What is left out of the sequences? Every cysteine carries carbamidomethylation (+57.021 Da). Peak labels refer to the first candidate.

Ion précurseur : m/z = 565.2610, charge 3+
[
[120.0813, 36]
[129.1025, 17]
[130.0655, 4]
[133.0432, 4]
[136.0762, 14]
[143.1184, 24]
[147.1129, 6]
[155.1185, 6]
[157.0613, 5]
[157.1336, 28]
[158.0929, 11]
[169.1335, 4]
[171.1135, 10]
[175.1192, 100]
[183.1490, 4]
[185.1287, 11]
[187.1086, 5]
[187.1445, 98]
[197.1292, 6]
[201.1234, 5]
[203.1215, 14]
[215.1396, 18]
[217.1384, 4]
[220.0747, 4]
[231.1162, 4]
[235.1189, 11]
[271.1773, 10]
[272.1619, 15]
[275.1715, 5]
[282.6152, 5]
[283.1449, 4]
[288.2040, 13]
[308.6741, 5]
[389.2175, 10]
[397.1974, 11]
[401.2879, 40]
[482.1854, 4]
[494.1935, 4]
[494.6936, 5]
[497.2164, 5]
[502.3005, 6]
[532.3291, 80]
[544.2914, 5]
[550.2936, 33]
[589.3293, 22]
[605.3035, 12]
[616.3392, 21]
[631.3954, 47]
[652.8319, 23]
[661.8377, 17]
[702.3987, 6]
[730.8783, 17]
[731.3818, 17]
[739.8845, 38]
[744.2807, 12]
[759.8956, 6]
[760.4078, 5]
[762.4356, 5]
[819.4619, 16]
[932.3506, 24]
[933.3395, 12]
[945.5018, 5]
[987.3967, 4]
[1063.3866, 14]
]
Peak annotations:
ion	m/z
y1 +R	175.1192
y2 +I	288.2040
y3 +L	401.2879
y4 +M	532.3291
y5 +V	631.3954
y6 +M	762.4356
y7 +G	819.4619
b4	482.1854
b6 +FD	744.2807
b8 +MG	932.3506
b9 +M	1063.3866
y1-NH3	158.0929
y2-NH3	271.1773
a1	133.0432
a2	220.0747
int. MV-CO	203.1215
int. MV	231.1162
int. PH	235.1189
int. PHFD	497.2164
immonium F	120.0813
ID: CSPHFDMGMVMLIR
Match confidence: 0.99
PTMs: only the fixed ones; Precursor mass error: +0.2 ppm; Intensity explained: 44%; Bond coverage: 9 of 13; Protein: Pseudoazurin (Pden_2983, A1B6C2); Taxon: Paracoccus denitrificans

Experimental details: Sample origin: Paracoccus denitrificans PD1222. Recorded for this sample: strain: PD1222; material: cells; time: mid-exponential phase; extract: SDS lysate, tryptic peptides (SP3). Proteins were digested with trypsin. Instrument: Q Exactive.